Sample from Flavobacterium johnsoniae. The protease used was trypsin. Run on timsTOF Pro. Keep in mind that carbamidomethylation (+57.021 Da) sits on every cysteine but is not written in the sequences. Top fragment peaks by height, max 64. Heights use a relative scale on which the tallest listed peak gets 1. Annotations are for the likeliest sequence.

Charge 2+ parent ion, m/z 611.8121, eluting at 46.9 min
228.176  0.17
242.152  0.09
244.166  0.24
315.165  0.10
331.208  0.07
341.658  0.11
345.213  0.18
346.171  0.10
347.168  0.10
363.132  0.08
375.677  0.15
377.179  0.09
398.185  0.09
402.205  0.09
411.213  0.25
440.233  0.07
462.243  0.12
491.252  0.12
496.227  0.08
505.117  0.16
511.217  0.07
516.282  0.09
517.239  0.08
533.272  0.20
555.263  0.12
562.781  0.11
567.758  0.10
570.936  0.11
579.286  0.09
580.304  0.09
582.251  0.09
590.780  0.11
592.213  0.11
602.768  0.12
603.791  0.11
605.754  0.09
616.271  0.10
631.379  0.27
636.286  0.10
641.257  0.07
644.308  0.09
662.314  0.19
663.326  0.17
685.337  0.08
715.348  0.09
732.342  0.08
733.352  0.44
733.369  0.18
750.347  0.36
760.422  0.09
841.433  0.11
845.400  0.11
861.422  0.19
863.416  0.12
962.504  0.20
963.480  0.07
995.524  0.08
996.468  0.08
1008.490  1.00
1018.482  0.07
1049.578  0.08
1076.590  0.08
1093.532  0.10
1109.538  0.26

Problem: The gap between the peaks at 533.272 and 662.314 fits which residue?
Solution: The gap amounts to 129.042; the matching residue is glutamate (E) at residue mass 129.043.

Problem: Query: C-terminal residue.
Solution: Lysine (K).

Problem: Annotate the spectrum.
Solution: 244.166 -> y2, 345.213 -> y3, 347.168 -> internal FQA, 377.179 -> internal TFQ, 496.227 -> y9-NH3(2+), 533.272 -> y5, 555.263 -> y10(2+), 644.308 -> y6-H2O, 662.314 -> y6, 715.348 -> y7-H2O, 733.352 -> y7, 861.422 -> y8, 1008.490 -> y9, 1109.538 -> y10

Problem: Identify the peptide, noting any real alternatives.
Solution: ITFQAEGMTPK 99%

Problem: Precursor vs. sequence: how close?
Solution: Theoretical m/z 611.8105; mass error +2.7 ppm.

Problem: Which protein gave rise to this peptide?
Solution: Phosphate acetyltransferase (SAMN05444388_10446, A0A1M5M4L0), residues 361 to 371.

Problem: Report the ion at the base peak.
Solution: Ion y9 is the peak at m/z 1008.490: the last 9 residues (FQAEGMTPK), charge 1+.

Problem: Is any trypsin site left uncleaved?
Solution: It has none.